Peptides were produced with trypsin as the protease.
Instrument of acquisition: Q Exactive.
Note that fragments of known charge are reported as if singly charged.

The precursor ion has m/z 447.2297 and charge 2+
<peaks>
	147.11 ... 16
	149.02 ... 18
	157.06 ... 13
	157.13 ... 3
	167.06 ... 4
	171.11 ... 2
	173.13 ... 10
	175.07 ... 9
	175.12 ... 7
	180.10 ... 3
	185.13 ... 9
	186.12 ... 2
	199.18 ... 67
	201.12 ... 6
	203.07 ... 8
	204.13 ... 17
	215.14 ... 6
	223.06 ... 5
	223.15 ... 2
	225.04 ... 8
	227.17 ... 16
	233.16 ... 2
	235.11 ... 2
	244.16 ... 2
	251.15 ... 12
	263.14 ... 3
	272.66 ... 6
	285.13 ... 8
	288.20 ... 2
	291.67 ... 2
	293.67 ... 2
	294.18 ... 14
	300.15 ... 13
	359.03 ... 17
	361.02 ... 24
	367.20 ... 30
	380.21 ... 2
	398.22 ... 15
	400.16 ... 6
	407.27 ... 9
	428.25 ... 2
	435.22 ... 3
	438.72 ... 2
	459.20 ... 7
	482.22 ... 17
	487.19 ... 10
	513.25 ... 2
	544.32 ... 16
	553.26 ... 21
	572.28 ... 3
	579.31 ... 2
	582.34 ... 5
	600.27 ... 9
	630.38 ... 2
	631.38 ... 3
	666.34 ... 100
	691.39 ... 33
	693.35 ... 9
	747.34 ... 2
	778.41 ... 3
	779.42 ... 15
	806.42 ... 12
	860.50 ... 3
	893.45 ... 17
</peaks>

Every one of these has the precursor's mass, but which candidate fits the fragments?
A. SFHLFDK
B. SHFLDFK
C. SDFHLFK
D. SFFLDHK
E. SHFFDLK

SDFHLFK, choice C. Matched b and y fragment ions: 4 for A, 5 for B, 11 for C, 4 for D and 3 for E.

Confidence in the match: 85%
Lower-ranked matches: AYDHLFK, probability 15%
Peak assignments (top candidate): 147.11: y1, 175.07: a2, 203.07: b2, 272.66: y4 2+, 294.18: y2, 398.22: internal FHL, 400.16: internal DFH, 407.27: y3, 459.20: a4, 487.19: b4, 513.25: internal DFHL, 544.32: y4, 572.28: a5, 600.27: b5, 691.39: y5, 747.34: b6, 806.42: y6, 893.45: precursor